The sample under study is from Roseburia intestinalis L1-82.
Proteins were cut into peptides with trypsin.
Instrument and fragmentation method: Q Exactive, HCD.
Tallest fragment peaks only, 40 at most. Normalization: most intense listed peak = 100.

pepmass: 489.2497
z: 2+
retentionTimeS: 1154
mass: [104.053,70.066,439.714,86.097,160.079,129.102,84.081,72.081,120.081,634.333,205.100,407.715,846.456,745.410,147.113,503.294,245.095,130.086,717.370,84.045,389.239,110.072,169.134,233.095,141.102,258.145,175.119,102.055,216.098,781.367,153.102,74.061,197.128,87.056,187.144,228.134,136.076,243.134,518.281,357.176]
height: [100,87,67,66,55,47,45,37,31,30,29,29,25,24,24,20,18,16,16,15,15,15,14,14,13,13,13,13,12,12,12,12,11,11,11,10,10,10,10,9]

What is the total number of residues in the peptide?
8 residues long.

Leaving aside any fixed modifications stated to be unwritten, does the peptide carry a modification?
Modifications to report: none.

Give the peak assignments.
immonium M: 104.053
immonium L/I: 86.097
y1-18: 129.102
immonium K-17: 84.081
a2: 205.100
y7: 846.456
y6: 745.410
y1: 147.113
y1-17: 130.086
immonium E-18: 84.045
y3: 389.239
b2: 233.095
y2-18: 258.145
immonium E: 102.055
immonium T: 74.061
immonium N: 87.056
y4: 518.281
NLE internal: 357.176

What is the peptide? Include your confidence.
MTNLELEK
Estimated confidence: fairly high
Lower-ranked matches: none close

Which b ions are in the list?
b2.

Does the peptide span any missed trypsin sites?
Missed sites: 0.

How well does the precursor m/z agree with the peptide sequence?
That is an error of -5.2 ppm, since the calculated m/z is 489.2522.

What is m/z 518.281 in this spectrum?
The ion y4 gives the peak at m/z 518.281; it corresponds to the last 4 residues (ELEK), charge 1+.